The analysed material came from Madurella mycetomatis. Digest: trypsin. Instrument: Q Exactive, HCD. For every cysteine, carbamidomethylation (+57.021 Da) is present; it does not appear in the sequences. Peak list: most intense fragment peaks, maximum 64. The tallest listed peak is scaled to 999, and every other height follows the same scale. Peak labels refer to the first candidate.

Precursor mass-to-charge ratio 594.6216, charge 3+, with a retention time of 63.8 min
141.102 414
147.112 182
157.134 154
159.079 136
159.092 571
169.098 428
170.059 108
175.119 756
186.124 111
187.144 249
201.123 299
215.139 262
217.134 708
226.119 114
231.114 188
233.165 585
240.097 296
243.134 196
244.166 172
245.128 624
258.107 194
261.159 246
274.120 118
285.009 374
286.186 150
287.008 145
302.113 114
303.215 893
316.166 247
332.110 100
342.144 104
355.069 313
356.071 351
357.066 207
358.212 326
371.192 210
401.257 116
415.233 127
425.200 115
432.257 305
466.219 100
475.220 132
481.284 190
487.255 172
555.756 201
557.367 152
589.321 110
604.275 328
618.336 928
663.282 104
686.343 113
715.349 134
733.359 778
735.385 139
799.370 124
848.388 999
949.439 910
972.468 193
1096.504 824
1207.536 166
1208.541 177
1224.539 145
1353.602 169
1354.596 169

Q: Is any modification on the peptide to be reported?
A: No modifications to list.

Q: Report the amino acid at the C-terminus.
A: Arginine (R)

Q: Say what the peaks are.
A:
- 848.388: y6
- 618.336: y4
- 949.439: y7
- 303.215: y2
- 1096.504: y8
- 733.359: y5
- 175.119: y1
- 217.134: internal PF-CO
- 245.128: internal PF
- 233.165: internal FL-CO
- 159.092: W immonium
- 169.098: b2
- 141.102: a2
- 604.275: y9-NH3²⁺
- 358.212: internal PFL
- 432.257: y3
- 240.097: internal EQ-H2O
- 215.139: internal LE-CO
- 316.166: b3
- 261.159: internal FL
- 371.192: internal LEQ
- 243.134: internal LE
- 258.107: internal EQ
- 1208.541: y9-NH3 iso1
- 487.255: internal PFLE
- 1354.596: y10 iso1
- 1353.602: y10
- 1207.536: y9-NH3
- 286.186: y2-NH3
- 715.349: y5-H2O
- 475.220: y7²⁺
- 415.233: y3-NH3
- 274.120: internal DW-CO
- 302.113: internal DW
- 686.343: b6
- 466.219: y7-H2O²⁺
- 332.110: internal TDD

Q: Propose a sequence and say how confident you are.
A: APFLEQFTDDWEKR (0.99)

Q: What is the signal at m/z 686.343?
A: m/z 686.343, ion b6, the first 6 residues (APFLEQ), charge 1+.

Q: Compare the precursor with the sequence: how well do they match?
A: The m/z calculates to 594.6213, so the error is +0.5 ppm.